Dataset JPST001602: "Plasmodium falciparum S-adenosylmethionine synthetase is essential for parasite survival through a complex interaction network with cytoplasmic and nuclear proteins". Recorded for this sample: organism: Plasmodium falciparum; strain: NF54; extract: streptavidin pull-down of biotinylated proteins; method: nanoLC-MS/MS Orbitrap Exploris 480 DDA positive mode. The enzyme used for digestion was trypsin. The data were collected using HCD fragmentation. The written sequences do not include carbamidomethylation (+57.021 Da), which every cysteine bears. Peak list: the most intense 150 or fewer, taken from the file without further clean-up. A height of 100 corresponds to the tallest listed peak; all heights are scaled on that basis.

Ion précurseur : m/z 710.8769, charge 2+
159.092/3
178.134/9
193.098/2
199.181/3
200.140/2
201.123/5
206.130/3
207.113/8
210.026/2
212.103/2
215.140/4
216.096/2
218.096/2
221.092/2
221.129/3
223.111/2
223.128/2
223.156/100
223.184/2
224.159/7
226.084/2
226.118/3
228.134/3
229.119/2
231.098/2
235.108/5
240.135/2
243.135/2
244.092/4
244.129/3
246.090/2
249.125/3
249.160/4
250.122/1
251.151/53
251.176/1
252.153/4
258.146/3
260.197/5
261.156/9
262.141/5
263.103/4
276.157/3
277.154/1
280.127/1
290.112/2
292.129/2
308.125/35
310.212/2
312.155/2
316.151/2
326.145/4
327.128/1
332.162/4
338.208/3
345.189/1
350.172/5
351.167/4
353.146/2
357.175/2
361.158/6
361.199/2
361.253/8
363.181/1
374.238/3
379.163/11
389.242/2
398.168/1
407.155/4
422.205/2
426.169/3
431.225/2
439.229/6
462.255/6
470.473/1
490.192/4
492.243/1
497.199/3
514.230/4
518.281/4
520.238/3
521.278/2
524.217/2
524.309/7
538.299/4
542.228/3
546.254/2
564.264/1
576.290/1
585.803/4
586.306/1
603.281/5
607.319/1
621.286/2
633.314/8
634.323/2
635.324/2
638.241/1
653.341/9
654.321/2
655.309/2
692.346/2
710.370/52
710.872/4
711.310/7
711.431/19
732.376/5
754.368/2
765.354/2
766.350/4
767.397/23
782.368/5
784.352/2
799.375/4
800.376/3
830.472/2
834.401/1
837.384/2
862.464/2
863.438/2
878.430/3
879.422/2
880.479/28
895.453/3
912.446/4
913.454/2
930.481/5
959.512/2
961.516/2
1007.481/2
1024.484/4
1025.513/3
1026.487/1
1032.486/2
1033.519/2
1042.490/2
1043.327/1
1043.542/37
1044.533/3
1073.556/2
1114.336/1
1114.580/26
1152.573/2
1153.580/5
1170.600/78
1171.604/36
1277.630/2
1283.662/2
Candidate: HIPNNLVDELEK (confidence 99%)
Mods: none
Formula: C62H101N17O21
Precursor error: +2.4 ppm
Intensity explained: 38%
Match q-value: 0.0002
Observed mass: 1419.739 Da
Stretches of unproven order: E11-K12
Assigned peaks: y2 = 276.157, y3 = 389.242, y4 = 518.281, y5 = 633.314, y6 = 732.376, y8 = 959.512, y9 = 1073.556, y10 = 1170.600, y10++ = 585.803, y11 = 1283.662, b2 = 251.151, b4 = 462.255, b5 = 576.290, b6++ = 345.189, y2-H2O = 258.146, y10-H2O = 1152.573, y10-NH3 = 1153.580, a2 = 223.156, int PNN = 326.145, int IPNN = 439.229, int PNNLV = 538.299, a2 isotope = 224.159, b2 isotope = 252.153, y10++ isotope = 586.306, y5 isotope = 634.323, y10 isotope = 1171.604